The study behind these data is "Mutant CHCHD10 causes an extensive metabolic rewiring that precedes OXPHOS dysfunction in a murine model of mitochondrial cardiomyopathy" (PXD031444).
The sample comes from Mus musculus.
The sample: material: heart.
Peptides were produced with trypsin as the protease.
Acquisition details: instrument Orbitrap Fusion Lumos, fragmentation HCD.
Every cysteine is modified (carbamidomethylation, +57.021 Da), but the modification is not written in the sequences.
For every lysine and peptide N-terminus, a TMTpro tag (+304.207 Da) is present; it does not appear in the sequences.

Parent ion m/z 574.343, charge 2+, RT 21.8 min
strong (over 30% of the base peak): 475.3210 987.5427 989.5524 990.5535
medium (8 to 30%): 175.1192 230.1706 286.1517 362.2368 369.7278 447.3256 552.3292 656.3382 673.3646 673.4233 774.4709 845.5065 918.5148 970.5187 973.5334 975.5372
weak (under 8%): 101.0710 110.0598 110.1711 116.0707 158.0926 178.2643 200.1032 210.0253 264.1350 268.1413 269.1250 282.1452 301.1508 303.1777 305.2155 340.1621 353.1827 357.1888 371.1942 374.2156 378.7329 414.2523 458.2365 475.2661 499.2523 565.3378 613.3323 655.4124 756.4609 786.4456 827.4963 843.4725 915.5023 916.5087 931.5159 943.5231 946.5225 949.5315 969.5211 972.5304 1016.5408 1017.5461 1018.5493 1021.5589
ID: GLPTTAQR 0.99
Chemical formula: C43[13C]7H87N13[15N]2O15
Intensity explained: 35%
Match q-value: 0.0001
Protein: Polyadenylate-binding protein (Pabpc4, Q6PHQ9)
Protein positions: 476-483
Organism: Mus musculus
Precursor neutral mass: 1146.671 Da
Order taken from the database: P3-T4
Fragment ions: 175.12 [y1]; 303.18 [y2]; 374.22 [y3]; 475.27 [y4]; 673.36 [y6]; 786.45 [y7]; 362.24 [b1]; 475.32 [b2]; 673.42 [b4]; 774.47 [b5]; 845.51 [b6]; 158.09 [y1-NH3]; 286.15 [y2-NH3]; 357.19 [y3-NH3]; 458.24 [y4-NH3]; 656.34 [y6-NH3]; 655.41 [b4-H2O]; 756.46 [b5-H2O]; 827.50 [b6-H2O]; 447.33 [a2]; 565.34 [prec-H2O 2+]; 301.15 [internal TAQ]; 371.19 [internal PTTA]; 499.25 [internal PTTAQ]; 101.07 [imm Q]; 305.22 [intact tag]